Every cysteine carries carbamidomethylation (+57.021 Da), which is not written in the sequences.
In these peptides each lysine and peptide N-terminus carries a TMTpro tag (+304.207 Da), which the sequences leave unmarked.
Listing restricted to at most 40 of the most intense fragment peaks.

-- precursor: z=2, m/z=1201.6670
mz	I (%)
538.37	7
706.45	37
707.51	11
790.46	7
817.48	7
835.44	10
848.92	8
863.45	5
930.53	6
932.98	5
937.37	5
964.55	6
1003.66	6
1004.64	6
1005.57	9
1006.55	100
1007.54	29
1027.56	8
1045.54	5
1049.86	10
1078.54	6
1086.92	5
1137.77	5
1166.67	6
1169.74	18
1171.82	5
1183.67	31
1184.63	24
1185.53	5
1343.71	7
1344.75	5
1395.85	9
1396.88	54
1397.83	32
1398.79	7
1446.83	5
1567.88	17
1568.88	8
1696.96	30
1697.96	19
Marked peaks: 538.37 (y2); 706.45 (y4); 707.51 (y4 iso1); 790.46 (b4); 817.48 (y5-H2O); 835.44 (y5); 848.92 (b9 2+); 863.45 (a5); 932.98 (b11 2+); 964.55 (y6); 1006.55 (b6); 1007.54 (b6 iso1); 1396.88 (y7); 1397.83 (y7 iso1); 1567.88 (b8); 1568.88 (b8 iso1); 1696.96 (b9); 1697.96 (b9 iso1)
Sequence: AREETDKEEPASK, probability 0.99
PTMs: only the fixed ones
Monoisotopic mass: 2401.3271 Da
Share of listed intensity explained: 67%
Species: Homo sapiens
Measured neutral mass: 2401.319 Da
Order not shown by the fragments: A1-E4, T5-D6, P10-A11, S12-K13

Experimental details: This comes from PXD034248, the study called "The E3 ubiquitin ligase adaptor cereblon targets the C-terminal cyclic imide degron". The analysed material came from Homo sapiens. Digested with trypsin. Ion dissociation was performed by CID. The fragment scans are low resolution (about ±0.5 m/z).